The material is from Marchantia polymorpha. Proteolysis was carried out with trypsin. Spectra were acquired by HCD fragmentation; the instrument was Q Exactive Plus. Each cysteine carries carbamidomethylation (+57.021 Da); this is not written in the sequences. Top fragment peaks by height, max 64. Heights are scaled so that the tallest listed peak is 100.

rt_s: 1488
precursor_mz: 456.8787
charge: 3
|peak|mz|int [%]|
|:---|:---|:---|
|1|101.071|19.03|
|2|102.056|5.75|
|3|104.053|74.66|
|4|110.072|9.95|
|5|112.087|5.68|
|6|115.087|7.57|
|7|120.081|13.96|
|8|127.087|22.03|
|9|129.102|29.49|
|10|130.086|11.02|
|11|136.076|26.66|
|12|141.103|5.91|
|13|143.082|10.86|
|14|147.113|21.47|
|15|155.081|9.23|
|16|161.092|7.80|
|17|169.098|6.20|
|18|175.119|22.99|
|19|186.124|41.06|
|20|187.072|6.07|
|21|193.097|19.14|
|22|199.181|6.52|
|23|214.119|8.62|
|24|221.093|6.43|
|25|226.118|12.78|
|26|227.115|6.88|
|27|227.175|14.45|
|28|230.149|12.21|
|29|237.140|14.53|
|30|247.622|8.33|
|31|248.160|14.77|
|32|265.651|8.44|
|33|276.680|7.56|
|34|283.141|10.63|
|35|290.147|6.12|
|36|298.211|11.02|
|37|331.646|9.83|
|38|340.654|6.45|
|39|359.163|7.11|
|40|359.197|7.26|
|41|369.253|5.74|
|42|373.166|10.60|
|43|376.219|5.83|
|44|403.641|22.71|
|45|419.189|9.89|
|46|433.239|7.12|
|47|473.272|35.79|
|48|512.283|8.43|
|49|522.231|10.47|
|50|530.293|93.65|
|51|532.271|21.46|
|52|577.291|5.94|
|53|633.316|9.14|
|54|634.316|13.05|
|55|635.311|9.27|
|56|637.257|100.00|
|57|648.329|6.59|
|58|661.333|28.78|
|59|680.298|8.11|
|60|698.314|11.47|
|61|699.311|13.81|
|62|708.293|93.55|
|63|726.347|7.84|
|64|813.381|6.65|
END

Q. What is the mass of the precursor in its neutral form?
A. Neutral mass = 3 × (m/z − 1.00728) = 1367.614 Da.

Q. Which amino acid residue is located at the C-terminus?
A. Residue: lysine (K).

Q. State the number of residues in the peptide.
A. The peptide has 12 residues.

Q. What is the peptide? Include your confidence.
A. {"SRDYDAMGPQTK": 0.99}

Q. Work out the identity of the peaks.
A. imm(Q) (101.071), imm(M) (104.053), imm(R-17) (112.087), internal GP-28 (127.087), y1-18 (129.102), y1-17 (130.086), imm(Y) (136.076), y1 (147.113), internal GP (155.081), internal DA (187.072), internal PQ (226.118), b2-17 (227.115), y2-18 (230.149), y4^2 (237.140), y2 (248.160), y5^2 (265.651), internal GPQ (283.141), b3 (359.163), y3 (376.219), y4 (473.272), y5-18 (512.283), b4 (522.231), y5 (530.293), b5 (637.257), y6 (661.333), a6 (680.298), b6 (708.293)

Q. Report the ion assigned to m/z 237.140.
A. Peak m/z 237.140 -> y4^2: the last 4 residues (PQTK), charge 2+.

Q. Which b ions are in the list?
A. b3, b4, b5 and b6.

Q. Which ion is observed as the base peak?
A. You are looking at b5 at m/z 637.257, which corresponds to the first 5 residues (SRDYD), charge 1+.